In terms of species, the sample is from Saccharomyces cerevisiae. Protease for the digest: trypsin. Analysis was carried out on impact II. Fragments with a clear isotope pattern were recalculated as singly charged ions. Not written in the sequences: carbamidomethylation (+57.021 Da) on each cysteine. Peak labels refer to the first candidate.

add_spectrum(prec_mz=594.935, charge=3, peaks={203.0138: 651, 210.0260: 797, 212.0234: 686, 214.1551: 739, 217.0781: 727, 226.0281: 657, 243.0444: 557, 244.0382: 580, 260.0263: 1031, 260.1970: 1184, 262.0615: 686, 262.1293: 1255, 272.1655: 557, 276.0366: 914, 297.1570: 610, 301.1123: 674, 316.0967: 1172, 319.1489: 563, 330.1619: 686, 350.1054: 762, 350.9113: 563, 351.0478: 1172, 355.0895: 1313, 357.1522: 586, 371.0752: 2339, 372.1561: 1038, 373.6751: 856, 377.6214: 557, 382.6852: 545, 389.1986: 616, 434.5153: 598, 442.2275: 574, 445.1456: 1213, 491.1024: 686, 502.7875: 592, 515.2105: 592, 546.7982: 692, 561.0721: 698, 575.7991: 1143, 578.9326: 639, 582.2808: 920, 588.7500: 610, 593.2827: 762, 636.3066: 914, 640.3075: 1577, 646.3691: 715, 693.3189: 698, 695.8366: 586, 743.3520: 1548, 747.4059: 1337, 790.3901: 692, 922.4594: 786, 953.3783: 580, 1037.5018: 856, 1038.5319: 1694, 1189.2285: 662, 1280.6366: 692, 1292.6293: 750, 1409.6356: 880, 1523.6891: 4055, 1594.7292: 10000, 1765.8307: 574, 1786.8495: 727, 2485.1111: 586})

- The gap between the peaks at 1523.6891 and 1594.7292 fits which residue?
  With a residue mass of 71.0371, alanine (A) matches the gap of 71.0401.

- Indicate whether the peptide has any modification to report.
  Nope.

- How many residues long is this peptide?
  Its length is 16 residues.

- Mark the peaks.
  y2 260.1970; y6 693.3189; y8 922.4594; y9 1037.5018; y10(2+) 575.7991; y11(2+) 640.3075; y13 1523.6891; y14 1594.7292; y12-H2O(2+) 695.8366

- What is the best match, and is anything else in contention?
  GMADEEIDKTTCGDLK (0.99)

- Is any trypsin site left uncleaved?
  Cleavage did not occur after K9; the total is 1.

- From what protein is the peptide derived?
  DnaJ protein homolog XDJ1 (XDJ1, P39102), residues 261 to 276.

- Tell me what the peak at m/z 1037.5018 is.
  The ion at m/z 1037.5018 is y9, corresponding to the last 9 residues (DKTTCGDLK), charge 1+.